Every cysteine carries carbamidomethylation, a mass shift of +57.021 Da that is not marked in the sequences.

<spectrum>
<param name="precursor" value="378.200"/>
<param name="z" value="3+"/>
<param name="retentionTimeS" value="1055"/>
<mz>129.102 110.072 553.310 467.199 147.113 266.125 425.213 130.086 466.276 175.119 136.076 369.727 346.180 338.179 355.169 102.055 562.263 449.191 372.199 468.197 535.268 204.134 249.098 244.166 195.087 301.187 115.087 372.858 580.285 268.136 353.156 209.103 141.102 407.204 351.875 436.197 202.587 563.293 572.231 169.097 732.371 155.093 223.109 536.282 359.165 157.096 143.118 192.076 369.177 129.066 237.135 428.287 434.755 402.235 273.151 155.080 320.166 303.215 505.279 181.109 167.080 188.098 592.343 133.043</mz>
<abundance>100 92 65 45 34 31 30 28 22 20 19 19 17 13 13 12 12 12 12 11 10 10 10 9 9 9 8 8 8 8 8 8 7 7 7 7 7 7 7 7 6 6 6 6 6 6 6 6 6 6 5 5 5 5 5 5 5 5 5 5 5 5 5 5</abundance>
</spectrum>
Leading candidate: HQSNISYRK - 99%
Formula: C48H77N17O15 | Calculated mass: 1131.5785 Da | Share of listed intensity explained: 56% | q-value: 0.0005 | From protein: Nebulette (Nebl, Q0II04) | Location: 157-165 | Species: Mus musculus
Identified fragments:
y1+ 147.11
y2+ 303.22
y3+ 466.28
y4+ 553.31
b2+ 266.13
b3+ 353.16
b4+ 467.20
b5+ 580.29
y1-H2O+ 129.10
y1-NH3+ 130.09
y4-NH3+ 536.28
b2-NH3+ 249.10
b4-H2O+ 449.19
precursor-H2O+++ 372.20
internal SYR 407.20
immonium H 110.07
immonium Y 136.08

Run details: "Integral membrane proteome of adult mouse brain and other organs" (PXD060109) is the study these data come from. Derived from Mus musculus. Protease: trypsin.